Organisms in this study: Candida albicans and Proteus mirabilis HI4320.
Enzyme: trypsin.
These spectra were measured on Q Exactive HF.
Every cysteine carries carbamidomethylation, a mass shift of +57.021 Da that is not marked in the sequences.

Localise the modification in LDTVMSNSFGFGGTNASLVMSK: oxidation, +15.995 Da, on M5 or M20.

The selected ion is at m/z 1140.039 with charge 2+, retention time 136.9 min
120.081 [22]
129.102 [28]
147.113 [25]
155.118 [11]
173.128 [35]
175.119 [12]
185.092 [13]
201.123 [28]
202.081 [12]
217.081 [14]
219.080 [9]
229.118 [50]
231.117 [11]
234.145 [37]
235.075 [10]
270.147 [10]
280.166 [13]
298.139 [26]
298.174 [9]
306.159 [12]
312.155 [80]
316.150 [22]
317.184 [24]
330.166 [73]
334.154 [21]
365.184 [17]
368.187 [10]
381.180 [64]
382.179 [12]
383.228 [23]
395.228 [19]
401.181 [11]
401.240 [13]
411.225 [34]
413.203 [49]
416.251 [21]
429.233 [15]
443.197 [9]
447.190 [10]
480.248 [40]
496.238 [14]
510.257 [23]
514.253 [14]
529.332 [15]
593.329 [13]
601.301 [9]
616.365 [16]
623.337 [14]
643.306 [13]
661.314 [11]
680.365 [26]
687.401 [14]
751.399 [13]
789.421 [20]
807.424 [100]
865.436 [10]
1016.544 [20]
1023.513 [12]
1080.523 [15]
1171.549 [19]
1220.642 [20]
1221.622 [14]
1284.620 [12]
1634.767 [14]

When tested against y3 at 381.180, y4 at 480.248 and y6 at 680.365, the placement at M20 holds and the placement at M5 does not. The modified residue is M20: LDTVMSNSFGFGGTNASLVM[+15.9949]SK.

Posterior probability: 99%
Fragment ions: 120.081 imm. F, 129.102 y1-H2O, 147.113 y1, 201.123 a2, 202.081 internal SN, 217.081 internal DT, 219.080 internal MS, 229.118 b2, 231.117 internal VM, 234.145 y2, 235.075 internal M[+15.9949]S, 298.139 internal DTV-H2O, 312.155 b3-H2O, 316.150 internal DTV, 317.184 y3-CH4SO, 330.166 b3, 381.180 y3, 401.240 a4, 411.225 b4-H2O, 416.251 y4-CH4SO, 429.233 b4, 447.190 internal DTVM, 480.248 y4, 529.332 y5-CH4SO, 593.329 y5, 616.365 y6-CH4SO, 680.365 y6, 687.401 y7-CH4SO, 751.399 y7, 865.436 y8, 1023.513 y10, 1080.523 y11, 1284.620 y13